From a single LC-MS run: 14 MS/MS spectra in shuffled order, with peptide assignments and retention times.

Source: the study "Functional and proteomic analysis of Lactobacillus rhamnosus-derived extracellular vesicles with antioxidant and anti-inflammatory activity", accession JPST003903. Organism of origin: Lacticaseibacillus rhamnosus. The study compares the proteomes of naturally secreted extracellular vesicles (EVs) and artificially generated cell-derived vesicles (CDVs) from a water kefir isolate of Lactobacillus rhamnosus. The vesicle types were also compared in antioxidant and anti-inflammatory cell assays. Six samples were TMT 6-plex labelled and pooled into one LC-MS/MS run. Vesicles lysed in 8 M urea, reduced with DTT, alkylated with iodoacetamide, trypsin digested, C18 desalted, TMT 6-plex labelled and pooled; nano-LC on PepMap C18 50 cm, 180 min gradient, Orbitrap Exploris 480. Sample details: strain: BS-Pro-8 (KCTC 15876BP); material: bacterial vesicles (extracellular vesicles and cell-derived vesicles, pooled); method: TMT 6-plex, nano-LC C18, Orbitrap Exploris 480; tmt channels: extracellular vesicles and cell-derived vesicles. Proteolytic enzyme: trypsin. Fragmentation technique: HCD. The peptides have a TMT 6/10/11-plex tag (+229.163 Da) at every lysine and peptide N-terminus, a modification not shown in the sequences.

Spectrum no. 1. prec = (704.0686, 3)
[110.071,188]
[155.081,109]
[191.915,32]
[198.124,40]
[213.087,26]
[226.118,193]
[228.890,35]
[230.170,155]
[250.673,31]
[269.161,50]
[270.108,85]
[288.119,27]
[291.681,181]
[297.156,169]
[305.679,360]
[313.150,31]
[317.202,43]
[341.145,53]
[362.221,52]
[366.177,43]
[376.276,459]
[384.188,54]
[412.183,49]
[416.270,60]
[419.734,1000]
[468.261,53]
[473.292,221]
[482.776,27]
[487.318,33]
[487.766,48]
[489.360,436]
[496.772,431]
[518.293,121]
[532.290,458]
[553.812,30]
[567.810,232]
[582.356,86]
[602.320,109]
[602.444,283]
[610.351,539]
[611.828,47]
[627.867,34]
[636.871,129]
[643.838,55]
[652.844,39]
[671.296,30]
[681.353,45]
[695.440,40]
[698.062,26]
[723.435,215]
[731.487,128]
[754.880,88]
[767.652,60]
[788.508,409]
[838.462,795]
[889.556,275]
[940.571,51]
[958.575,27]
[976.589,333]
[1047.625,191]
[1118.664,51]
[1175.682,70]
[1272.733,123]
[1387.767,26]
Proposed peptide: SVGHIDPGAASTGELLK - confident, 99%
Assignments:
110.071	imm. H
155.081	internal-PG
213.087	internal-DP
226.118	internal-PGA
230.170	intact tag
270.108	internal-DPG
288.119	internal-TGE
297.156	internal-PGAA
305.679	b4^2
317.202	b1
341.145	internal-DPGA
362.221	b5^2
366.177	internal-HID
376.276	y1
384.188	internal-PGAAS
416.270	b2
419.734	b6^2
468.261	b7^2
473.292	b3
487.766	b8-H2O^2
489.360	y2
496.772	b8^2
532.290	b9^2
567.810	b10^2
582.356	a4
602.320	b11-H2O^2
602.444	y3
610.351	b4
627.867	y11-H2O^2
636.871	y11^2
652.844	b12-H2O^2
681.353	b13-H2O^2
695.440	a5
698.062	p-H2O^3
723.435	b5
731.487	y4
754.880	b14^2
788.508	y5
838.462	b6
889.556	y6
958.575	y7-H2O
976.589	y7
1047.625	y8
1118.664	y9
1175.682	y10
1272.733	y11
1387.767	y12
tR = 93.6 min

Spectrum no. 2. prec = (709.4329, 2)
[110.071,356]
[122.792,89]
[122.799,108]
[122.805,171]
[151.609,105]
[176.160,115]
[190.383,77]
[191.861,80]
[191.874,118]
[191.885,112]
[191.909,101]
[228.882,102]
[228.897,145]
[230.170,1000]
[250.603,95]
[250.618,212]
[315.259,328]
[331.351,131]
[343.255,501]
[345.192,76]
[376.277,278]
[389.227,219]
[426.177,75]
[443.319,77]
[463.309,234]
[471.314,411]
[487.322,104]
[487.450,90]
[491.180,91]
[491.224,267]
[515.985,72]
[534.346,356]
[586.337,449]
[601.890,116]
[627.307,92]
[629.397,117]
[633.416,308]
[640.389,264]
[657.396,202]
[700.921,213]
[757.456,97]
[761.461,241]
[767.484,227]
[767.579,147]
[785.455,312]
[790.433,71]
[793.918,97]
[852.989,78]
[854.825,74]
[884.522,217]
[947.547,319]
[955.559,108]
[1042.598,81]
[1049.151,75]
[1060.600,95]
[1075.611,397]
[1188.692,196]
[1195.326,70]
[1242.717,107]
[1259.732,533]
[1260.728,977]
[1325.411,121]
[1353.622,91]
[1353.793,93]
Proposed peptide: IQWQVASK - confident, 99%
Assignments:
230.170	intact tag
315.259	a1
343.255	b1
376.277	y1
443.319	a2
463.309	y2
471.314	b2
534.346	y3
629.397	a3
633.416	y4
657.396	b3
700.921	p-NH3^2
757.456	a4
785.455	b4
884.522	b5
947.547	y6
955.559	b6
1042.598	b7
1075.611	y7
tR = 96.2 min

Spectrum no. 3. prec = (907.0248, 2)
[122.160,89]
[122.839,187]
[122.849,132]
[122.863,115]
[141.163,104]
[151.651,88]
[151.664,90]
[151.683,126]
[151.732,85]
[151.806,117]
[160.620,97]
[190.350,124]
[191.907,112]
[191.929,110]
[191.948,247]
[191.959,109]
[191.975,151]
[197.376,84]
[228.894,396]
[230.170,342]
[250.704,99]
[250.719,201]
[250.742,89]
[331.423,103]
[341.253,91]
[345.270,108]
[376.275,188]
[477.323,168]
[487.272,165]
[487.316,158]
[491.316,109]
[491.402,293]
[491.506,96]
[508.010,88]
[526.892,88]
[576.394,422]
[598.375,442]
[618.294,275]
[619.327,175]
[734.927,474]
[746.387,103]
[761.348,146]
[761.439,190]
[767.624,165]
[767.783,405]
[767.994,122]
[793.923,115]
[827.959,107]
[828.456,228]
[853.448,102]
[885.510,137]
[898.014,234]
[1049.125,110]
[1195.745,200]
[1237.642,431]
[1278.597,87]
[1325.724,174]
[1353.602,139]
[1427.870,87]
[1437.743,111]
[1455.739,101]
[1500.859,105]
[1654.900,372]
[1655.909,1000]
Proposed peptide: DTGDKFDVTK - probable, 95%
Assignments:
230.170	intact tag
376.275	y1
477.323	y2
576.394	y3
598.375	y6^2
618.294	b4
619.327	b7^2
734.927	y9^2
898.014	p-H2O^2
1195.745	y6
1237.642	b7
1437.743	b9
tR = 73.8 min

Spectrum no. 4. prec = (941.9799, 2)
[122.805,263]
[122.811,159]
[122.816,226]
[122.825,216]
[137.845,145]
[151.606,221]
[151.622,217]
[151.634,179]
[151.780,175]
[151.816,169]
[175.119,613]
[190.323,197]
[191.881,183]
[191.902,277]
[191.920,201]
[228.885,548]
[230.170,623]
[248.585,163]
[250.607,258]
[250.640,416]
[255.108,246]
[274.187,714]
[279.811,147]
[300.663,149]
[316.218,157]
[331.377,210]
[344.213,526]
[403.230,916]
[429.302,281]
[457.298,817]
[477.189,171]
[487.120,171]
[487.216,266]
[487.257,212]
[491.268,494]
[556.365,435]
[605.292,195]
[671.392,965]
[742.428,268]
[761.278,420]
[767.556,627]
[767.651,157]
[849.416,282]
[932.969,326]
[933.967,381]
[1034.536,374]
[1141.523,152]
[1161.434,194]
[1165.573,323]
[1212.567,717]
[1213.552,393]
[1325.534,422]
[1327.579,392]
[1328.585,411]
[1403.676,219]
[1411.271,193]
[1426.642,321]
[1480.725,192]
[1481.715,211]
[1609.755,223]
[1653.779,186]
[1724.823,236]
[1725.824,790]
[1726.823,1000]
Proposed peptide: NLVDAYEMLSDEVR - confident, 99%
Assignments:
175.119	y1
230.170	intact tag
274.187	y2
316.218	a1
344.213	b1
403.230	y3
429.302	a2
457.298	b2
556.365	b3
605.292	y5
671.392	b4
742.428	b5
849.416	y7
932.969	p-H2O^2
1034.536	b7
1141.523	y9
1165.573	b8
1212.567	y10
1327.579	y11
1328.585	y11 iso1
1426.642	y12
1480.725	b11
1609.755	b12
tR = 144.3 min

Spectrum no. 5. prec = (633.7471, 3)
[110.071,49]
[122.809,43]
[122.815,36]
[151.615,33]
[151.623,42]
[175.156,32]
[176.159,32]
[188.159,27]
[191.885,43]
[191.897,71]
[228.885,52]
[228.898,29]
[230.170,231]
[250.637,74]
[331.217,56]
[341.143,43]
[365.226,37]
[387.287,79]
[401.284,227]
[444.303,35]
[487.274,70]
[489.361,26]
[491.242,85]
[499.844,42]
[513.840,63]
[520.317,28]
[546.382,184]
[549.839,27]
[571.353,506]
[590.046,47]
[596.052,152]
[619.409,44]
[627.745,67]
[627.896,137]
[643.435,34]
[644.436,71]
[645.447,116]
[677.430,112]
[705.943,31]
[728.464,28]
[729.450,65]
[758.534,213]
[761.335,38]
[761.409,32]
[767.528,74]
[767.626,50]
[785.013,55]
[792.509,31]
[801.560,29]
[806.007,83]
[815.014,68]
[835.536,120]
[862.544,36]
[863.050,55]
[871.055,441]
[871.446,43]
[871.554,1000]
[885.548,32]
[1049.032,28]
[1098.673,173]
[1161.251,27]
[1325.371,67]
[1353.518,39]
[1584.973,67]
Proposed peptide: TLKPGADLVGKL - confident, 99%
Assignments:
230.170	intact tag
331.217	b1
401.284	b3^2
444.303	b2
489.361	y2
513.840	b6^2
546.382	y3
549.839	y9^2
571.353	b7^2
627.745	p-H2O^3
627.896	b8^2
645.447	y4
677.430	b9^2
705.943	b10^2
728.464	y10^2
758.534	y5
785.013	y11^2
801.560	b3
1098.673	y9
tR = 129.2 min

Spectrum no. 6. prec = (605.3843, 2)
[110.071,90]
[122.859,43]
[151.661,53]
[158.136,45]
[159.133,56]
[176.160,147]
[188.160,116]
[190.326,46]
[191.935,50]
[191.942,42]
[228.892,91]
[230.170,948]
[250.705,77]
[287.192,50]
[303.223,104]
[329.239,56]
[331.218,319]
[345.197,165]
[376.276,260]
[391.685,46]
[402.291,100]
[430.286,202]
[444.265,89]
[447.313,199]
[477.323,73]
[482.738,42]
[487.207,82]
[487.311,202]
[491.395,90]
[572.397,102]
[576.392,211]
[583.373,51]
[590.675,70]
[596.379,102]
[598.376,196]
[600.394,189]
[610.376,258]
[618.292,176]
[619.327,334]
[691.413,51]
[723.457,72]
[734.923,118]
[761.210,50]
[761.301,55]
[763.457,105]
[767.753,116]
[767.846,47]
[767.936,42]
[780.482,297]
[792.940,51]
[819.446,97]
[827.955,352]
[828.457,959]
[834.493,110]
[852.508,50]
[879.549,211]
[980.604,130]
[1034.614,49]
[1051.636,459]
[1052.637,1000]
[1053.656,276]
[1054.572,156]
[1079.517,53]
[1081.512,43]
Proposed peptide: TVGIYAK - confident, 99%
Assignments:
230.170	intact tag
303.223	a1
331.218	b1
376.276	y1
402.291	a2
430.286	b2
447.313	y2
487.311	b3
572.397	a4
596.379	p-H2O^2
600.394	b4
610.376	y3
723.457	y4
763.457	b5
780.482	y5
834.493	b6
879.549	y6
tR = 74.0 min

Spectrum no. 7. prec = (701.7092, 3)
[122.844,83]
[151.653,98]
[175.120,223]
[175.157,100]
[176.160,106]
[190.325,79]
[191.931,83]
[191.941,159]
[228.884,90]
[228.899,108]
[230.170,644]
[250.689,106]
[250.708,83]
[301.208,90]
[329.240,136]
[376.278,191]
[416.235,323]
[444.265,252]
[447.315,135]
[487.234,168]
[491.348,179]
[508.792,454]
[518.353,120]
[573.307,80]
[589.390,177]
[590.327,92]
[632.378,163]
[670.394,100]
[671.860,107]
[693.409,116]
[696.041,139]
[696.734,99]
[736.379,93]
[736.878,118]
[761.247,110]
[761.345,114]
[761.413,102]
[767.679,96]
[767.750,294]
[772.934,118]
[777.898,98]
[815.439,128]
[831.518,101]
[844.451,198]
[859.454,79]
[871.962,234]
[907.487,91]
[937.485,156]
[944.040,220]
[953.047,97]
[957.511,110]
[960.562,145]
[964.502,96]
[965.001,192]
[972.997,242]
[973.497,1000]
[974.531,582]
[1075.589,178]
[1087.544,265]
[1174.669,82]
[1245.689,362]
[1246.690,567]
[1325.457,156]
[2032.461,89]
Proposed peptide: ADQKDYYETLGVSR - confident, 99%
Assignments:
175.120	y1
230.170	intact tag
301.208	b1
416.235	b2
508.792	b5^2
590.327	b6^2
632.378	y6
671.860	b7^2
696.041	p-NH3^3
736.379	b8^2
736.878	b8^2 iso1
761.413	y7
777.898	b9-H2O^2
844.451	y12^2
871.962	b11^2
965.001	b13^2
1087.544	y9
Probable second peptide in the scan: VDEEIAAAK, charge 2, m/z 702.41; its peaks: y1 376.278, b2 444.265, y2 447.315, y3 518.353, b3 573.307, y4 589.390, b5 815.439, y6 831.518, b7 957.511, y7 960.562, y8 1075.589
tR = 80.1 min

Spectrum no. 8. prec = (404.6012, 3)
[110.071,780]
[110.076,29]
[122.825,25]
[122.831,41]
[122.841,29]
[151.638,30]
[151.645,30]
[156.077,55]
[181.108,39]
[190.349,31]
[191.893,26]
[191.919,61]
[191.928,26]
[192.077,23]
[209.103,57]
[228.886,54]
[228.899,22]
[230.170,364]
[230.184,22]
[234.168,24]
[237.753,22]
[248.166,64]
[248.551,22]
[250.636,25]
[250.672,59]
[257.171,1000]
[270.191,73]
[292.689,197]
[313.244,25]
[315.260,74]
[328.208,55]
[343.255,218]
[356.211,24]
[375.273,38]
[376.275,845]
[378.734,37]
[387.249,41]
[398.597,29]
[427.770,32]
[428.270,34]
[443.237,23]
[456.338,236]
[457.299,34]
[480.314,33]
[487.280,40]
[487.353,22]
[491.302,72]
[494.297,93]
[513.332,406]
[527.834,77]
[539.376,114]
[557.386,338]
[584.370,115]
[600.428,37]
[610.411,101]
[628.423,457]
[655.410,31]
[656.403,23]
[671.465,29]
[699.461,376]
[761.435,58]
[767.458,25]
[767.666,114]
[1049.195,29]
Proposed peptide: IITAAHK - confident, 99%
Assignments:
110.071	imm. H
181.108	internal-AH-CO
209.103	internal-AH
230.170	intact tag
257.171	y2^2
292.689	y3^2
315.260	a1
328.208	y4^2
343.255	b1
376.275	y1
378.734	y5^2
398.597	p-H2O^3
456.338	b2
513.332	y2
539.376	b3-H2O
557.386	b3
584.370	y3
600.428	a4
610.411	b4-H2O
628.423	b4
655.410	y4
671.465	a5
699.461	b5
tR = 50.5 min

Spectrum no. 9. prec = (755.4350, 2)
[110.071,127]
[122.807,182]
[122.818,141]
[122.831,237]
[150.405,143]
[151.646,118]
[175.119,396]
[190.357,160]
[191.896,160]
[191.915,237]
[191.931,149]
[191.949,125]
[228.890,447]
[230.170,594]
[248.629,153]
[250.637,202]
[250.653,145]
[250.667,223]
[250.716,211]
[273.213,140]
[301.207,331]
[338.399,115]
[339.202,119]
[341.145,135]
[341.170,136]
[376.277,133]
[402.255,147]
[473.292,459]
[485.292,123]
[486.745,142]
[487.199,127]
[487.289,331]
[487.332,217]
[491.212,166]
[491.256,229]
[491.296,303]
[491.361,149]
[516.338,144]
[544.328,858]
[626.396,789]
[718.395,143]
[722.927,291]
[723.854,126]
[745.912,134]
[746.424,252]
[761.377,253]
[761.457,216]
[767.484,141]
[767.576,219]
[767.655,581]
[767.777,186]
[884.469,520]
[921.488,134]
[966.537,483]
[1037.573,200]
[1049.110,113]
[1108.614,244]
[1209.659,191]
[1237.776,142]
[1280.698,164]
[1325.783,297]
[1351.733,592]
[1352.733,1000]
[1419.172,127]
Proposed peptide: ATAAPNEPGALIR - confident, 99%
Assignments:
175.119	y1
230.170	intact tag
273.213	a1
301.207	b1
339.202	internal-PGAL
341.145	internal-PNE
402.255	b2
473.292	b3
516.338	a4
544.328	b4
626.396	y6
746.424	p-H2O^2
884.469	b7
966.537	y9
1037.573	y10
1108.614	y11
1209.659	y12
tR = 72.1 min

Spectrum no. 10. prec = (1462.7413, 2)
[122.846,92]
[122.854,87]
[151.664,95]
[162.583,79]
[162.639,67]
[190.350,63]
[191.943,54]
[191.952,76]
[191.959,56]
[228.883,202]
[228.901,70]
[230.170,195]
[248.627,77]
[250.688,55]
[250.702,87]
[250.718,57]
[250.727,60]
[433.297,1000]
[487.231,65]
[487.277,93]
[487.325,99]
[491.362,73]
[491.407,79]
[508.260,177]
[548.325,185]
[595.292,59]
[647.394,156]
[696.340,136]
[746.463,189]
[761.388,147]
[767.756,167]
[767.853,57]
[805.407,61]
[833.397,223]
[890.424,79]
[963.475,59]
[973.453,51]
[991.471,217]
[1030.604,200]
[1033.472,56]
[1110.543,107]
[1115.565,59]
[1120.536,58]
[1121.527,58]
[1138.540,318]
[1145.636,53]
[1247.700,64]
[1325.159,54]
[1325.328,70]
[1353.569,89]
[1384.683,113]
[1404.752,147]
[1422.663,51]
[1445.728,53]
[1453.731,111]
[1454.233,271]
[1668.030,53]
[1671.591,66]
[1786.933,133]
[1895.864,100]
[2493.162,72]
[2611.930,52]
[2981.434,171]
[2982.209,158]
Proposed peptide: YDSTHGTFPGEVSATDNGIVVDGK - confident, 99%
Assignments:
230.170	intact tag
433.297	y2
508.260	b2
548.325	y3
595.292	b3
647.394	y4
696.340	b4
746.463	y5
805.407	a5
833.397	b5
890.424	b6
963.475	a7
973.453	b7-H2O
991.471	b7
1030.604	y8
1033.472	b18^2
1110.543	a8
1120.536	b8-H2O
1138.540	b8
1145.636	y9
1404.752	y12
1453.731	p-H2O^2
1454.233	p-NH3^2
1786.933	y16
tR = 104.1 min

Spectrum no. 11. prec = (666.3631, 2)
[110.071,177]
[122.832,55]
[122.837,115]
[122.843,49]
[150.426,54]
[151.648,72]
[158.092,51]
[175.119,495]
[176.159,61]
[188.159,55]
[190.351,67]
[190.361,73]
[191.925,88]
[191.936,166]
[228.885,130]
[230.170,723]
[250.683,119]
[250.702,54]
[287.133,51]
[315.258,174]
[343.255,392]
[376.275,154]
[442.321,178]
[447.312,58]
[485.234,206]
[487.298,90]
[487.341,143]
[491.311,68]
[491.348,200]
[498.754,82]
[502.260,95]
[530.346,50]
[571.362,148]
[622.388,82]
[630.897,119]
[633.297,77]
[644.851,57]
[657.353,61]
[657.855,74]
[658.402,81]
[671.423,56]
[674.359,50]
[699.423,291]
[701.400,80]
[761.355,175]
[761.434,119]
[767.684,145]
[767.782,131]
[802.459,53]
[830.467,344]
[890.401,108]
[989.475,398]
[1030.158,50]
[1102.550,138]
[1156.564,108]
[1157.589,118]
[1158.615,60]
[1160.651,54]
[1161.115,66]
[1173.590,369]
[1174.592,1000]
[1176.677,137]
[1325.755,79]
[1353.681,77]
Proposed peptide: IVEQMPTER - confident, 99%
Assignments:
158.092	y1-NH3
175.119	y1
230.170	intact tag
287.133	y2-NH3
315.258	a1
343.255	b1
442.321	b2
485.234	y4-NH3
502.260	y4
571.362	b3
633.297	y5
657.353	p-H2O^2
657.855	p-NH3^2
671.423	a4
699.423	b4
761.355	y6
830.467	b5
890.401	y7
989.475	y8
1157.589	b8
tR = 70.6 min

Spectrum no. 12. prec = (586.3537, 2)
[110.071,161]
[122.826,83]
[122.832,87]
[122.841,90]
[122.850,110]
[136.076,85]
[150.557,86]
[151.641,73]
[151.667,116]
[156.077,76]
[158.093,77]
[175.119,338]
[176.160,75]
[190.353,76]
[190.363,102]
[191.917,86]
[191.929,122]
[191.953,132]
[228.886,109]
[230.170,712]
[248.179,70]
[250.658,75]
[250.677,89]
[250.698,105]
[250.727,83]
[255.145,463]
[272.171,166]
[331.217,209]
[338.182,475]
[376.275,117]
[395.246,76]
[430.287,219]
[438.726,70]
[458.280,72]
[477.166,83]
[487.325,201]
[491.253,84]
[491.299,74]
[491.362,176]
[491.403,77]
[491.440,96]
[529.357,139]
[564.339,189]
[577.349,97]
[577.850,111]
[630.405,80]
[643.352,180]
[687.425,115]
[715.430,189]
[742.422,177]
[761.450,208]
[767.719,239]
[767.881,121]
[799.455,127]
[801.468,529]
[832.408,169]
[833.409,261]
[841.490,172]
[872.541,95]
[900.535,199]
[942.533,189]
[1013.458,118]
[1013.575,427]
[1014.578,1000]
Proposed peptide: TVVTGNVPR - confident, 99%
Assignments:
158.093	y1-NH3
175.119	y1
230.170	intact tag
255.145	y2-NH3
272.171	y2
331.217	b1
430.287	b2
529.357	b3
577.349	p-H2O^2
577.850	p-H2O^2 iso1
630.405	b4
643.352	y6
687.425	b5
742.422	y7
801.468	b6
841.490	y8
872.541	a7
900.535	b7
tR = 50.4 min

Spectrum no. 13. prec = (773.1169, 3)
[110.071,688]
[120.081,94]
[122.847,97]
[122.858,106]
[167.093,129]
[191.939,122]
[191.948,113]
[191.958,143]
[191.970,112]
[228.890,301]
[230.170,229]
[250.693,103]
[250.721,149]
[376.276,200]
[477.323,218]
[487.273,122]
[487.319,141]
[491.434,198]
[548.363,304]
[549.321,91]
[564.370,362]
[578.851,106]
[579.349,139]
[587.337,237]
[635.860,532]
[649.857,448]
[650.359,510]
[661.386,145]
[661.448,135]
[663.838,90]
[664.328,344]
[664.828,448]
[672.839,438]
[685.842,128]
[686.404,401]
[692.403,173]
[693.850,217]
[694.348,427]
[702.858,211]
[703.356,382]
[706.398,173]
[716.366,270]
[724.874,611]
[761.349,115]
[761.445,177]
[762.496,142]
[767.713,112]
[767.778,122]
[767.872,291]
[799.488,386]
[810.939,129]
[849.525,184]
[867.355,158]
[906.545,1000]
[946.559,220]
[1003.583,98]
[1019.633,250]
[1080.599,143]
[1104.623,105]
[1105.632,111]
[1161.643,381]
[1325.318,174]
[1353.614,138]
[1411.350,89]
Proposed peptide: GQTAVIFGTGHIGSTIATK - confident, 99%
Assignments:
110.071	imm. H
120.081	imm. F
230.170	intact tag
376.276	y1
477.323	y2
548.363	y3
578.851	y9^2
579.349	y9^2 iso1
587.337	b4
649.857	b11^2
650.359	b11^2 iso1
661.448	y4
686.404	b5
706.398	b12^2
762.496	y5
799.488	b6
849.525	y6
906.545	y7
946.559	b7
1003.583	b8
1019.633	y8
1104.623	b9
1105.632	b9 iso1
1161.643	b10
tR = 104.4 min

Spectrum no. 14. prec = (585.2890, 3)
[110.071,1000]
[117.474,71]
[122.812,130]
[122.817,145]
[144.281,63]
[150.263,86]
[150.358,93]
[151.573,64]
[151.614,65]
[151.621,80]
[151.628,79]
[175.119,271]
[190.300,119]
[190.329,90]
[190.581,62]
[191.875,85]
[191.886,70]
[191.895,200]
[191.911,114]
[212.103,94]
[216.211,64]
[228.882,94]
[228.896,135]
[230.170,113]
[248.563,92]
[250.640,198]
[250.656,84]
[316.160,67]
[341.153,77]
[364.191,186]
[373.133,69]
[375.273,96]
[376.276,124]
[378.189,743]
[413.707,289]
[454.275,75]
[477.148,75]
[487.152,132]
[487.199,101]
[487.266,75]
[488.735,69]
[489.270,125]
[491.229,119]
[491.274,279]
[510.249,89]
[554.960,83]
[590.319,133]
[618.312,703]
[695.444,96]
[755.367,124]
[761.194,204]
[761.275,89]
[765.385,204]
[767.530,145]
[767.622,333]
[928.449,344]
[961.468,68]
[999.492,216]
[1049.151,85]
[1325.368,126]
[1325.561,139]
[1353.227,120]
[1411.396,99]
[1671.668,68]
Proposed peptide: QMEHAYTNIFDR - confident, 99%
Assignments:
110.071	imm. H
175.119	y1
230.170	intact tag
378.189	b4^2
413.707	b5^2
489.270	b2
590.319	a3
618.312	b3
755.367	b4
765.385	y6
928.449	y7
999.492	y8
tR = 81.6 min